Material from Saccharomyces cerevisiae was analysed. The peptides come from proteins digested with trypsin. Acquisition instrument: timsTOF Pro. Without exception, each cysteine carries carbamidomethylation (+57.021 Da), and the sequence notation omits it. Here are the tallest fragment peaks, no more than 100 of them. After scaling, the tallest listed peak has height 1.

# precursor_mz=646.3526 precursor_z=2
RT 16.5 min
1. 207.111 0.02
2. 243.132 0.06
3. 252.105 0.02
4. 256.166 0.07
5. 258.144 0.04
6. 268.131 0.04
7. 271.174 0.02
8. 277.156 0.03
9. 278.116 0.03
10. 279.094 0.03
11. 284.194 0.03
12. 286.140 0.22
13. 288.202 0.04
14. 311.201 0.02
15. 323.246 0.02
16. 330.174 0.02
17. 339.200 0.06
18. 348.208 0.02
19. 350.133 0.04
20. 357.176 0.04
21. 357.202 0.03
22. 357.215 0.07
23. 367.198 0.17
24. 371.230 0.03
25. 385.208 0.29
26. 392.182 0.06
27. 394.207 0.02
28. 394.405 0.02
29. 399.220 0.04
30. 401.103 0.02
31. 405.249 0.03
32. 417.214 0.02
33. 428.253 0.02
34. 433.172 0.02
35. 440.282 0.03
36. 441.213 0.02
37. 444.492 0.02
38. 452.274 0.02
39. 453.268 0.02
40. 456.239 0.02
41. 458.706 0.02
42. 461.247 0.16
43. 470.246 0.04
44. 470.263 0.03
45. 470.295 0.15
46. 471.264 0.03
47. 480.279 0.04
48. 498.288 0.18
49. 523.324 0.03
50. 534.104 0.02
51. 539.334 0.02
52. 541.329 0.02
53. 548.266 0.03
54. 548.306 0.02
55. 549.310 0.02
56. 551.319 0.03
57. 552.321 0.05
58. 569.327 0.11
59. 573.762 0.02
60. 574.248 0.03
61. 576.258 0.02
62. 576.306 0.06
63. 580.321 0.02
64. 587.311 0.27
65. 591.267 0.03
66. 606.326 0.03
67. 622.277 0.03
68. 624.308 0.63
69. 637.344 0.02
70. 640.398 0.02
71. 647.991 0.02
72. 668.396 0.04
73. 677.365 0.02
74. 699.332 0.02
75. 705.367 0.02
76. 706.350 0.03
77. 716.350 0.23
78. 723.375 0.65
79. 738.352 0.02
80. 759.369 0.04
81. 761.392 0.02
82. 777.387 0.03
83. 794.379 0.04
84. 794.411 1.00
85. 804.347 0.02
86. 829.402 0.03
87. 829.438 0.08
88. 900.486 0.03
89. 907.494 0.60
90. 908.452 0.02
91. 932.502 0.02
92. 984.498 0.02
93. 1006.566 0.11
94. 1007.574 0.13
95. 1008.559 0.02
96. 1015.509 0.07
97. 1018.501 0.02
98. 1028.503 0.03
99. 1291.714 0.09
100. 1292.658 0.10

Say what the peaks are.
y(4) (461.247); y(5) (624.308); y(6) (723.375); y(7) (794.411); y(8) (907.494); y(9) (1006.566); b(3) (286.140); b(4) (385.208); b(5) (498.288); b(6) (569.327); b(7) (668.396); y(3)-17 (330.174); y(6)-18 (705.367); y(6)-17 (706.350); y(7)-17 (777.387); b(3)-18 (268.131); b(4)-18 (367.198); b(5)-18 (480.279); b(6)-18 (551.319); a(3) (258.144); a(5) (470.295); a(7) (640.398); precursor-18(2+) (637.344); internal GVV (256.166); internal VLA (284.194); y(9) M+1 (1007.574)

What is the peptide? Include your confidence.
EGVVLAVYNTAR
P(correct): 0.99

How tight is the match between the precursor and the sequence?
The error is -2.0 ppm relative to the theoretical m/z of 646.3539.

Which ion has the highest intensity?
The m/z 794.411 peak is y(7), meaning the last 7 residues (AVYNTAR), charge 1+.